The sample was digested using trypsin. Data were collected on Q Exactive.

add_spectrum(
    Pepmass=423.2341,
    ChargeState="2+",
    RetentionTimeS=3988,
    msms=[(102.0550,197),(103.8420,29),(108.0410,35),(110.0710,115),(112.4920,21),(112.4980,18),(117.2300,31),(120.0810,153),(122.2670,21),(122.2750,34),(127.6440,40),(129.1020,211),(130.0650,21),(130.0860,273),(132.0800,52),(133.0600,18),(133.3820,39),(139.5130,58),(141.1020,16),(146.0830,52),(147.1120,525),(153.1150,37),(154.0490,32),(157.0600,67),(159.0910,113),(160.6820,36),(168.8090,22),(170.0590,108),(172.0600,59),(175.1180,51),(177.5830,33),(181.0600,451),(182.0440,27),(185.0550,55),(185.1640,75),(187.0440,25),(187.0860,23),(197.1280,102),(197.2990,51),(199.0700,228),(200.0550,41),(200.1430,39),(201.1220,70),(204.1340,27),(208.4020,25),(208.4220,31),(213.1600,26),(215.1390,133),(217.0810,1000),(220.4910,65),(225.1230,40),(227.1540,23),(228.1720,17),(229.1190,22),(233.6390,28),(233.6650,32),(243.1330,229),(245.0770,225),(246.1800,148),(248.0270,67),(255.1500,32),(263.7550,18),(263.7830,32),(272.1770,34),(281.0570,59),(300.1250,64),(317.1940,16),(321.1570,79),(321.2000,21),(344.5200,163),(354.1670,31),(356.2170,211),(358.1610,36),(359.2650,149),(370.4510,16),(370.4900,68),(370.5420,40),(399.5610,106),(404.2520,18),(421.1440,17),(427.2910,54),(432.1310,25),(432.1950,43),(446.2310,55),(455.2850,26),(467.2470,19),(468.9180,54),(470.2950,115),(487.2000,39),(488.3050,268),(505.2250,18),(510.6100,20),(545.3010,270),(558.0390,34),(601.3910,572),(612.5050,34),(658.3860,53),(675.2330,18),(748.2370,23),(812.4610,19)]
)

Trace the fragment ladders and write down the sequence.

Taking the precursor at m/z 423.2341 with its charge of 2+, we get a neutral mass of 844.454 Da.

For the y series, read from the C-terminus and start from water plus a proton (19.018):
y1 147.1120: +128.0942 = K
y2 246.1800: +99.0680 = V
y3 359.2650: +113.0850 = L/I
y4 488.3050: +129.0400 = E
y5 601.3910: +113.0860 = L/I
From the end of the y ladder to the whole peptide (MH+): 244.07 = possibly D + E, or M(+15.99) + P (order not shown)

b ladder from the N-terminus, baseline proton = 1.007:
b2 245.0770: +244.0697 = possibly D + E, or M(+15.99) + P (order not shown)
b3 358.1610: +113.0840 = L/I
b4 487.2000: +129.0390 = E
Remaining mass between the last b ion and MH+ - H2O: 340.25 = a stretch that the mass alone does not identify

Putting the steps together: <gap 244.0697>LELVK. This is not a full sequence. Each L may be isoleucine.

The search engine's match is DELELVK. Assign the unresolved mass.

- DE: calculated 244.070, observed 244.0697
The peptide's calculated mass is 844.454 Da.

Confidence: firm, 99%
What each peak is: y1 at 147.1120, y2 at 246.1800, y3 at 359.2650, y4 at 488.3050, y5 at 601.3910, b2 at 245.0770, b3 at 358.1610, b4 at 487.2000, y1-H2O at 129.1020, y1-NH3 at 130.0860, y2-H2O at 228.1720, y4-H2O at 470.2950, a2 at 217.0810, internal LEL at 356.2170, internal LELV at 455.2850, immonium E at 102.0550